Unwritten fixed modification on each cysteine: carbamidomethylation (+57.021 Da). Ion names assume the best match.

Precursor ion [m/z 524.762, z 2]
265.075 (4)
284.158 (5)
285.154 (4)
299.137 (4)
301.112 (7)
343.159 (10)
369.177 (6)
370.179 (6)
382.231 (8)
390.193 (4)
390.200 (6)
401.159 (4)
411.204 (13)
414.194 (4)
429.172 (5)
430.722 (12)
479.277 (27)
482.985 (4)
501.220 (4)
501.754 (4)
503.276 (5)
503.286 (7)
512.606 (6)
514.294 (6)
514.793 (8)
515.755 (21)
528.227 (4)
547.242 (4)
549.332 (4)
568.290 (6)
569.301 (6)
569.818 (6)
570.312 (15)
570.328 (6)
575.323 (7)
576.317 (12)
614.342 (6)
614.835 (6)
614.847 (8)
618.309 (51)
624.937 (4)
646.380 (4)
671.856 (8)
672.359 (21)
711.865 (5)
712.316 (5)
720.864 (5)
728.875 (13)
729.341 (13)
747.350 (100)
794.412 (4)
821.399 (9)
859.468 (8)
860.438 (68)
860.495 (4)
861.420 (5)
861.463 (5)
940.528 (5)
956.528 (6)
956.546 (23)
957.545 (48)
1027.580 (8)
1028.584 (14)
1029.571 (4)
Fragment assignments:
284.158: b3-H2O+
390.200: y3+
430.722: y7++
503.286: y4+
515.755: precursor-H2O++
528.227: b5-H2O+
618.309: y5+
729.341: y6-H2O+
747.350: y6+
860.438: y7+
Top candidate: STIEDLNEK, near certain
Mods: none
Molecular formula: C43H73N11O19
Intensity explained: 40%
Backbone bonds with an ion: 5 of 8
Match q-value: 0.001
Taxon: Candidatus Lokiarchaeum
Residues whose order the peaks leave open: S1-T2, N7-K9

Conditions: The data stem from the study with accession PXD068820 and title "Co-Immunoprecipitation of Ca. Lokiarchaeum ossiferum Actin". Sample from Candidatus Lokiarchaeum ossiferum. Experimental condition: material: formaldehyde-crosslinked cell lysate; treatment: anti-Lokiactin antibody pull-down; extract: immunoprecipitation, on-bead digest. The enzyme used for digestion was trypsin. Mass spectrometer: timsTOF HT.